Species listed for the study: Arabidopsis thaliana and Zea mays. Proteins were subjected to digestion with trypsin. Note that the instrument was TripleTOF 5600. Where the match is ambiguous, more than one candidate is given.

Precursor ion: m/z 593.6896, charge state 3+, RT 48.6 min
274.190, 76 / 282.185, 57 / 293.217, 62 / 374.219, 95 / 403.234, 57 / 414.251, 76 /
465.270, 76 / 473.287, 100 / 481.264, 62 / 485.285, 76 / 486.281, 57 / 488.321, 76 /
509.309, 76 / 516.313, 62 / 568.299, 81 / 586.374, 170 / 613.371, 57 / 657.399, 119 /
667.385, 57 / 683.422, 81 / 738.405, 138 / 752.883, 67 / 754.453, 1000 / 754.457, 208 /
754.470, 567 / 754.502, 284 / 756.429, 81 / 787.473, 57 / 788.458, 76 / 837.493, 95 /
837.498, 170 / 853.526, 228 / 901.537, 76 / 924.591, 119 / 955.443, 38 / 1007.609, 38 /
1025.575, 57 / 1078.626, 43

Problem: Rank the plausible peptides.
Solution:
- VAVASALAATAVPALVQAR (confidence 99%)

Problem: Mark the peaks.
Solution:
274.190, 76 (none) / 282.185, 57 (internal-PAL) / 293.217, 62 (none) / 374.219, 95 (y3) / 403.234, 57 (none) / 414.251, 76 (none) /
465.270, 76 (none) / 473.287, 100 (y4) / 481.264, 62 (b6-H2O) / 485.285, 76 (none) / 486.281, 57 (none) / 488.321, 76 (none) /
509.309, 76 (internal-PALVQ) / 516.313, 62 (none) / 568.299, 81 (none) / 586.374, 170 (y5) / 613.371, 57 (none) / 657.399, 119 (y6) /
667.385, 57 (y14-H2O++) / 683.422, 81 (b8) / 738.405, 138 (none) / 752.883, 67 (none) / 754.453, 1000 (b9) / 754.457, 208 (y7) /
754.470, 567 (none) / 754.502, 284 (none) / 756.429, 81 (none) / 787.473, 57 (none) / 788.458, 76 (none) / 837.493, 95 (b10-H2O) /
837.498, 170 (none) / 853.526, 228 (y8) / 901.537, 76 (none) / 924.591, 119 (y9) / 955.443, 38 (none) / 1007.609, 38 (b12-H2O) /
1025.575, 57 (b12) / 1078.626, 43 (y11-H2O)